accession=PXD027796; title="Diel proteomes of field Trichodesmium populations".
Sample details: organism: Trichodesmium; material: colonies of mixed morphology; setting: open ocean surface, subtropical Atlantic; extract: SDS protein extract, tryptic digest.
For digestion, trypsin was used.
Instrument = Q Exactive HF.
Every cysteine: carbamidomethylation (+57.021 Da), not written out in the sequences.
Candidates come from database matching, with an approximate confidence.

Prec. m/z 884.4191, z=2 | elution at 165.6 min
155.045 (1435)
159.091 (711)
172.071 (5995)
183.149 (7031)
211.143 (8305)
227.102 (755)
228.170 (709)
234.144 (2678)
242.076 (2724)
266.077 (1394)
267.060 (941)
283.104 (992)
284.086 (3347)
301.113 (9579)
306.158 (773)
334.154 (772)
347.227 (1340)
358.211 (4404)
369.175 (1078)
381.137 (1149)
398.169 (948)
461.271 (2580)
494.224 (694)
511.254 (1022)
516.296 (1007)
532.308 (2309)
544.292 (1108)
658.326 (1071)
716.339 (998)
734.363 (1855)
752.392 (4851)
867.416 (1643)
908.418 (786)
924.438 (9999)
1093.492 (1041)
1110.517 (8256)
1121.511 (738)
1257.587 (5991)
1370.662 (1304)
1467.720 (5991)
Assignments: y2 at 234.144 | y3 at 347.227 | y4 at 461.271 | y5 at 532.308 | y7 at 752.392 | y8 at 867.416 | y9 at 924.438 | y10 at 1110.517 | y11 at 1257.587 | y12 at 1370.662 | y13 at 1467.720 | y13 2+ at 734.363 | b3 at 301.113 | b4 at 398.169 | b5 at 511.254 | y10-NH3 at 1093.492 | b2-H2O at 155.045 | b3-H2O at 283.104 | b3-NH3 at 284.086 | b4-NH3 at 381.137 | b5-NH3 at 494.224 | internal PL-CO at 183.149 | internal PL at 211.143 | internal FW-CO at 306.158 | internal FW at 334.154 | internal PLF at 358.211 | internal PLFW at 544.292 | internal PLFWGD at 716.339 | imm. W at 159.091
Rank 1: DGQPLFWGDGYANLSK (0.99)
Calculated mass: 1766.8264 Da | Error: -1.6 ppm | Intensity explained: 84% | Bonds covered: 11 of 15 | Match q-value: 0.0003 | Order not fixed by the main ion series: D1-Q3, G10-Y11, S15-K16